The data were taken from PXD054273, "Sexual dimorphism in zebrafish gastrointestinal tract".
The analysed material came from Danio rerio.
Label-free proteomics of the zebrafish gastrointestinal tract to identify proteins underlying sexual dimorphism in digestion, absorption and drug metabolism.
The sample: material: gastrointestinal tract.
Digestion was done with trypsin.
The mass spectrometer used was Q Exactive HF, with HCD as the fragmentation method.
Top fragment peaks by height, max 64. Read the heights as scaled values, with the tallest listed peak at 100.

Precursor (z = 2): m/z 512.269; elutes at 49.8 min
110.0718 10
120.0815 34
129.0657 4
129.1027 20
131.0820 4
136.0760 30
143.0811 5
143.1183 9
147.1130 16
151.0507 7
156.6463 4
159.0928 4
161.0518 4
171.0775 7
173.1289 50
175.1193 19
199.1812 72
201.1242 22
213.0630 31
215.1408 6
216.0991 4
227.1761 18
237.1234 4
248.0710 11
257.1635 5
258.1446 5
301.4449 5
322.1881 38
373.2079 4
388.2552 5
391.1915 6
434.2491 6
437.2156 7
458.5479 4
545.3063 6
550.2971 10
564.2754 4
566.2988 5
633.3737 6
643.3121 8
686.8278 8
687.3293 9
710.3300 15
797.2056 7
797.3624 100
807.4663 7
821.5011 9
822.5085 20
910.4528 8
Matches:
  LISC[+57.0215]IDFR [99%]
PTMs: carbamidomethylation on C4; Theoretical neutral mass: 1022.5219 Da; Share of listed intensity explained: 58%; Bonds covered: 7 of 7; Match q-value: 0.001; From protein: Mitochondrial enolase superfamily member 1 (enosf1, F1Q510); Location: 145-152; Protein's organism: Danio rerio; Measured neutral mass: 1022.523 Da
Marked peaks:
110.0718 10 ?
120.0815 34 imm F
129.0657 4 ?
129.1027 20 ?
131.0820 4 ?
136.0760 30 ?
143.0811 5 ?
143.1183 9 ?
147.1130 16 ?
151.0507 7 ?
156.6463 4 ?
159.0928 4 ?
161.0518 4 ?
171.0775 7 ?
173.1289 50 int IS-CO
175.1193 19 y1
199.1812 72 a2
201.1242 22 int IS
213.0630 31 ?
215.1408 6 ?
216.0991 4 ?
227.1761 18 b2
237.1234 4 ?
248.0710 11 int SC[+57.0215]
257.1635 5 ?
258.1446 5 ?
301.4449 5 ?
322.1881 38 y2
373.2079 4 ?
388.2552 5 ?
391.1915 6 ?
434.2491 6 ?
437.2156 7 y3
458.5479 4 ?
545.3063 6 ?
550.2971 10 y4
564.2754 4 ?
566.2988 5 ?
633.3737 6 ?
643.3121 8 ?
686.8278 8 ?
687.3293 9 ?
710.3300 15 y5
797.2056 7 ?
797.3624 100 y6
807.4663 7 ?
821.5011 9 ?
822.5085 20 ?
910.4528 8 y7